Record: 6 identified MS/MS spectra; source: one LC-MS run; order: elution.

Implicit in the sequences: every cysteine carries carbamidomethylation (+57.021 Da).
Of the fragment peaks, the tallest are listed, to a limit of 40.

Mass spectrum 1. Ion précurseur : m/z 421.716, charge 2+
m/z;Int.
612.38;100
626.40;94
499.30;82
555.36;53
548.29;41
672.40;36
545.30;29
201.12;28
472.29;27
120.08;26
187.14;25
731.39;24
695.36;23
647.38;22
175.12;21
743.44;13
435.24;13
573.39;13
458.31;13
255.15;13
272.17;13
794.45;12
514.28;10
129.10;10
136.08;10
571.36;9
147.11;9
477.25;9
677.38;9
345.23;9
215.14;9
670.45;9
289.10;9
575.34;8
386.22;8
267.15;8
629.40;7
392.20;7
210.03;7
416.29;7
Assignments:
ion	m/z
imm. F	120.08
y1-H2O+	129.10
y1+	147.11
a2+	267.15
y4+	477.25
y5+	548.29
y6+	695.36
What it could be:
* FFAGCLK (90%)
Molecular formula: C40H59N9O9S; Theoretical neutral mass: 841.4156 Da; Order not fixed by the main ion series: G4-L6

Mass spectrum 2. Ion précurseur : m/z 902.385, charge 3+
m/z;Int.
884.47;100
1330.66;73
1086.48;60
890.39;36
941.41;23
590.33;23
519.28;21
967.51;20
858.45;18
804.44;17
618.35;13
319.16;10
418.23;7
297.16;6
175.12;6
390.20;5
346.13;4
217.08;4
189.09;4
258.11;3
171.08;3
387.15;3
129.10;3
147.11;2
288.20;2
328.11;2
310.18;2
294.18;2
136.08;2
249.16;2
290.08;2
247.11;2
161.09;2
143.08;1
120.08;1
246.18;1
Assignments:
ion	m/z
imm. F	120.08
y1-H2O+	129.10
imm. Y	136.08
y1+	147.11
a2+	161.09
b2-H2O+	171.08
b2+	189.09
internal-SE	217.08
b3-H2O+	258.11
internal-CE	290.08
y3+	319.16
internal-SEE-H2O	328.11
internal-SEE	346.13
b4-H2O+	387.15
y4+	418.23
y5+	519.28
y6+	618.35
y8+	804.44
y15++	890.39
y9+	967.51
y19++	1086.48
y12+	1330.66
What it could be:
* STSEESGFTCECPEHYSVVTVGDK (90%)
Molecular formula: C112H169N29O45S2; Theoretical neutral mass: 2704.1269 Da; Order not fixed by the main ion series: S1-T2, S3-E5, S6-T9, C10-C12, P13-H15, S17-V18, G22-D23

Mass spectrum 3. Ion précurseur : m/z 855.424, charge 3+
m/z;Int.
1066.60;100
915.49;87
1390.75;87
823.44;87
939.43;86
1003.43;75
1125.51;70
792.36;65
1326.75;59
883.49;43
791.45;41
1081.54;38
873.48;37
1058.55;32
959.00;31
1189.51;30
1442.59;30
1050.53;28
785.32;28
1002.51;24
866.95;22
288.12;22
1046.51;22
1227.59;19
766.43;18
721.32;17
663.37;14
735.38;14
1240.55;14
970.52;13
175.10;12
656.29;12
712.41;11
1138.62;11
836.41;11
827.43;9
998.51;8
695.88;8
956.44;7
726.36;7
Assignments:
ion	m/z
b3+	288.12
y13++	695.88
y7+	735.38
y16++	823.44
y17++	866.95
y18-CH4SO++	883.49
y18++	915.49
y19++	959.00
y20-CH4SO++	970.52
y20++	1002.51
y13-CH4SO+	1326.75
y13+	1390.75
What it could be:
* TADICSSPSPASPAALFRPSAM[+15.9949]SVK (90%)
Molecular formula: C109H178N30O37S2; Theoretical neutral mass: 2563.2411 Da; Order not fixed by the main ion series: T1-D3, I4-C5, P10-S12, P13-R18, P19-K25

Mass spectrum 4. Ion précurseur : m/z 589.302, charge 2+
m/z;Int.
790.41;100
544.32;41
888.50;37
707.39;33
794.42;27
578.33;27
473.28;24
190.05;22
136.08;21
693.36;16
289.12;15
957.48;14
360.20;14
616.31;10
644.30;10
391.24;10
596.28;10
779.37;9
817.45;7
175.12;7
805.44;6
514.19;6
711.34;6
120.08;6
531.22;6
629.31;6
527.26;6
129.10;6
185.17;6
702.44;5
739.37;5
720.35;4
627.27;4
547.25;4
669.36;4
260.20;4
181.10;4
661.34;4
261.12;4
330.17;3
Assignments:
ion	m/z
imm. F	120.08
y1-H2O+	129.10
b1+	190.05
y2+	260.20
a2+	261.12
b2+	289.12
a3+	360.20
internal-PDFGN	531.22
y5+	578.33
internal-PDFGNL	644.30
y6+	693.36
y7+	790.41
What it could be:
* [+42.0106]-M[+15.9949]VVPDFGNLK (99%)
Molecular formula: C53H84N12O16S; Theoretical neutral mass: 1176.5849 Da; Order not fixed by the main ion series: F6-N8, L9-K10
Probably co-isolated: IPIKLEDYSYALGQR/3 at m/z 589.32, with y1+ 175.12, y4+ 473.28, y5+ 544.32, y6+ 707.39, y7+ 794.42, y8+ 957.48

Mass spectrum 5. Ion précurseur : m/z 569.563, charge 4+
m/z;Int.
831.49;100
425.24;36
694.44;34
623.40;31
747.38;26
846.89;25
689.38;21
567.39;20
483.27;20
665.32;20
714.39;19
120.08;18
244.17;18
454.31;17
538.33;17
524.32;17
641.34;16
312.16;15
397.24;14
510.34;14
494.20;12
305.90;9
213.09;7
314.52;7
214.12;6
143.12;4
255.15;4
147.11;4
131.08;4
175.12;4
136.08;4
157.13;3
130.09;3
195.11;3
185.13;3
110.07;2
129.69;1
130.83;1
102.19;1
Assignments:
ion	m/z
imm. H	110.07
imm. F	120.08
y1+	175.12
internal-PD	213.09
internal-PDV	312.16
a4+	397.24
b4+	425.24
a5+	510.34
b5+	538.33
y5+	623.40
y6+	694.44
y7+	831.49
What it could be:
* LPDVIVFDGLM[+15.9949]DLHAVVHLR (90%)
Molecular formula: C104H167N27O28S; Theoretical neutral mass: 2274.2195 Da; Order not fixed by the main ion series: L1-V4, V6-L13, V16-L19

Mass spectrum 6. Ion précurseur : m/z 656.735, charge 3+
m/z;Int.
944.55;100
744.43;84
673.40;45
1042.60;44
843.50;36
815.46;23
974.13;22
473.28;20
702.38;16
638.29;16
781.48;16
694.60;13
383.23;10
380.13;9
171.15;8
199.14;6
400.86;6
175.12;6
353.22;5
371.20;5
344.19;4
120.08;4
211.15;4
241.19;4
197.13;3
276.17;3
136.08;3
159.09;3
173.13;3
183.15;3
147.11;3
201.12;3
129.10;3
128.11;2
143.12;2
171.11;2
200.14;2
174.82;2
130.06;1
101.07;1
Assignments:
ion	m/z
imm. Q	101.07
internal-VA-CO	143.12
internal-VA	171.11
a2+	171.15
internal-VT-CO	173.13
y1+	175.12
b2+	199.14
internal-VT	201.12
b4-H2O+	353.22
y4+	473.28
y6+	673.40
y7+	744.43
y8+	843.50
y9+	944.55
What it could be:
* VVTASLLNLLTVASLGLQR (90%)
Molecular formula: C88H158N24O26; Theoretical neutral mass: 1967.1779 Da; Order not fixed by the main ion series: T3-L10, S14-L15, G16-Q18

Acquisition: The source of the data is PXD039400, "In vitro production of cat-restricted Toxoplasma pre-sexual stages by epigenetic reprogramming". The study's record names Homo sapiens and Toxoplasma gondii RH. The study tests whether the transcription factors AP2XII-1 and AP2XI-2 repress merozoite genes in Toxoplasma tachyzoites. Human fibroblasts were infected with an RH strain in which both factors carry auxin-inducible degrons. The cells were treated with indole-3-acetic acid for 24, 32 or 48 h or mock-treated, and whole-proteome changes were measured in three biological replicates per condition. Sample conditions: strain: RH AP2XII-1 mAID / AP2XI-2 mAID; material: infected human foreskin fibroblast cells; genotype: AP2XII-1 and AP2XI-2 conditional double knockdown (auxin-inducible degron); treatment: indole-3-acetic acid (AP2 depletion); time: 48 h; medium: DMEM with 10% fetal bovine serum. Proteins were proteolysed with trypsin. The instrument in this experiment was Q Exactive HF.